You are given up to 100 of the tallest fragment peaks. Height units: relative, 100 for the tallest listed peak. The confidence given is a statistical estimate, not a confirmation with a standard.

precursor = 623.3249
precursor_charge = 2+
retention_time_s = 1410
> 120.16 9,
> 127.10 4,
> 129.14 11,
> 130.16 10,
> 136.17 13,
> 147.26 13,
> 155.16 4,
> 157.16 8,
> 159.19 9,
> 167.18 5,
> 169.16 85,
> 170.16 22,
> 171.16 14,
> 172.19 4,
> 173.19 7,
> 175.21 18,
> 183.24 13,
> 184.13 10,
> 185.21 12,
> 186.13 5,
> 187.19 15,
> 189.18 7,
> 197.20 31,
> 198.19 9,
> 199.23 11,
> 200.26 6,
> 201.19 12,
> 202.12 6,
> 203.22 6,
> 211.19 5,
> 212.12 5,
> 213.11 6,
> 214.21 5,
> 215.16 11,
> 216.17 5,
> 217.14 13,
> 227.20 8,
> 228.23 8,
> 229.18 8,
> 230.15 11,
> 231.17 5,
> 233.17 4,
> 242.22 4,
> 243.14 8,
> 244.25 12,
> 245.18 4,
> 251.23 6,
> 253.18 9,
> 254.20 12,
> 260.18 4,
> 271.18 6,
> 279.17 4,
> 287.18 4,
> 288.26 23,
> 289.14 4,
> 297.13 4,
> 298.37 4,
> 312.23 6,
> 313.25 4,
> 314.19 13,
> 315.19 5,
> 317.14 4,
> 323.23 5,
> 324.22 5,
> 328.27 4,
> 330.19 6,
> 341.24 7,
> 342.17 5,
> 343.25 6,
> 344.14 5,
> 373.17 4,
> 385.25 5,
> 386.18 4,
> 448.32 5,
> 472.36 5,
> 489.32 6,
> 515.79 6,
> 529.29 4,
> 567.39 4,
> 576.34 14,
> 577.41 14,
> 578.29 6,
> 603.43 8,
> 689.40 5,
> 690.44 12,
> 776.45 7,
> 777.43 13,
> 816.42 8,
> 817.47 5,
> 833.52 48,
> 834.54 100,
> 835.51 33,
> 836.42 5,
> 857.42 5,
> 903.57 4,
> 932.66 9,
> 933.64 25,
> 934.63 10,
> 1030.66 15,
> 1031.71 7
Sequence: TDPVGSLSSNLR (prob. 0.90)
Monoisotopic mass: 1244.6361 Da; Share of listed intensity explained: 18%; Cleavages seen: 9 of 11; Organism: Apis mellifera; Order not fixed by the main ion series: T1-D2, S9-N10
Identified fragments: y(8)+ (833.52) | y(2)+ (288.26) | y(1)+ (175.21) | y(5)+ (576.34) | b(3)+ (314.19) | b(2)+ (217.14) | y(9)+ (932.66) | y(1)-H2O+ (157.16) | a(2)+ (189.18) | y(7)+ (776.45) | y(2)-NH3+ (271.18) | y(4)+ (489.32) | y(4)-NH3+ (472.36) | y(6)+ (689.40) | a(6)+ (529.29)

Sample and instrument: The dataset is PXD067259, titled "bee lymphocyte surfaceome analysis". The sample was prepared from Apis mellifera. Sample conditions: material: hemocytes; extract: cell-surface tryptic shaving peptides. Digestion enzyme: trypsin. The mass spectrometer used was Orbitrap Exploris 240, with HCD as the fragmentation method. Low-resolution MS/MS; allow 0.5 m/z on fragment masses.